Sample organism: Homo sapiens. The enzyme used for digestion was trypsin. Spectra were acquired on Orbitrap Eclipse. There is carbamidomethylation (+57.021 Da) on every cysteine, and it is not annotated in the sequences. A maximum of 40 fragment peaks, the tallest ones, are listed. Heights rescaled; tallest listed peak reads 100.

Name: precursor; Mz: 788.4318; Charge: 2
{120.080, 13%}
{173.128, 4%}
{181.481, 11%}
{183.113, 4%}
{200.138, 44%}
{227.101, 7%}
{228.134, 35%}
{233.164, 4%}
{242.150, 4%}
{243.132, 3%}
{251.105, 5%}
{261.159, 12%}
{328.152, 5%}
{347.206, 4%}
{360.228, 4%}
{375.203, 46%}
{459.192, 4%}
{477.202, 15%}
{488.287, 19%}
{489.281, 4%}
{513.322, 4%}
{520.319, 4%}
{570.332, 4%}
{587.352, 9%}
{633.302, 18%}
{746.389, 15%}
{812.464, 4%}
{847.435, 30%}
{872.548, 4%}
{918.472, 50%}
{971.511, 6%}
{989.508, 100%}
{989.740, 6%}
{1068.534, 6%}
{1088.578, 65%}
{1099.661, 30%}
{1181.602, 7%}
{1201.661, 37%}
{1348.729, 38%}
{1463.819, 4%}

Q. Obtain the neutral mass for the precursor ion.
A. 1574.849 Da; that is (m/z − 1.00728) times 2.

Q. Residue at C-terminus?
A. Methionine (M)

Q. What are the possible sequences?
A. NIFLVAATLRPETM
Reliability: secure, 99%

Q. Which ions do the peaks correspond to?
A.
  120.080 imm(F)
  200.138 a2
  227.101 int(PE)
  228.134 b2
  233.164 int(IF-CO)
  242.150 int(VAA)
  251.105 y2
  261.159 int(IF)
  328.152 int(PET)
  347.206 a3
  360.228 int(FLV)
  375.203 b3
  459.192 y4-H2O
  477.202 y4
  488.287 b4
  570.332 b5-NH3
  587.352 b5
  633.302 y5
  746.389 y6
  812.464 b8-H2O
  847.435 y7
  918.472 y8
  989.508 y9
  1088.578 y10
  1099.661 b10
  1201.661 y11
  1348.729 y12

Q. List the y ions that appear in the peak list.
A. y2, y4, y5, y6, y7, y8, y9, y10, y11 and y12.